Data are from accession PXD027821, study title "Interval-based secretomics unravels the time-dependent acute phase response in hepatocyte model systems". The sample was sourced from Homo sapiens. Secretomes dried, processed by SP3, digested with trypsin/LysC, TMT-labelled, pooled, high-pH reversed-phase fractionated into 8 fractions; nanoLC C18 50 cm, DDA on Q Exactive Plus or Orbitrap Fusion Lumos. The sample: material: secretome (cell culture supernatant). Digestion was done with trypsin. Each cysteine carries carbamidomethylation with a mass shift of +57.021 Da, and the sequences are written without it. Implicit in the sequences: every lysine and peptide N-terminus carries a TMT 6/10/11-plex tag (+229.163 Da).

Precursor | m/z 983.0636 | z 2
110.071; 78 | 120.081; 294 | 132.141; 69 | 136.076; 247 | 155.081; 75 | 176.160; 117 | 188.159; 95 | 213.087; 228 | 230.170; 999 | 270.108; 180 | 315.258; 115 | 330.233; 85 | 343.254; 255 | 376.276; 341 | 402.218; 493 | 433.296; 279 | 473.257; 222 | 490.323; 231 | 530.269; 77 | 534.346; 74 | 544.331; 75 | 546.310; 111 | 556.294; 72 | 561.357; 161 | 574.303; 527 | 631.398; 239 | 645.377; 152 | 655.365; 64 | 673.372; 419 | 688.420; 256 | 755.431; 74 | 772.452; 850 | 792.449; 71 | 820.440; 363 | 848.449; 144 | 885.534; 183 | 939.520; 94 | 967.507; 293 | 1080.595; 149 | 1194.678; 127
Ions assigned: y1 +K 376.28, y2 +G 433.30, y3 +Q 561.36, y5 +PN 772.45, y6 +L 885.53, b2 +GD 402.22, b3 +A 473.26, b4 +T 574.30, b5 +V 673.37, b6 +F 820.44, b7 +F 967.51, b8 +I 1080.60, y3-NH3 544.33, y5-NH3 755.43, b4-H2O 556.29, b5-H2O 655.37, a4 546.31, a5 645.38, a6 792.45, a7 939.52, imm F 120.08, whole tag 230.17
Rank 1: GDATVFFILPNQGK [0.99]
Mods: only the fixed ones
Share of listed intensity explained: 70%
Bond coverage: 11 of 13
From protein: Kallistatin (SERPINA4, P29622)
Taxon: Homo sapiens
Measured neutral mass: 1964.113 Da
Residues whose order the peaks leave open: G1-D2, P10-N11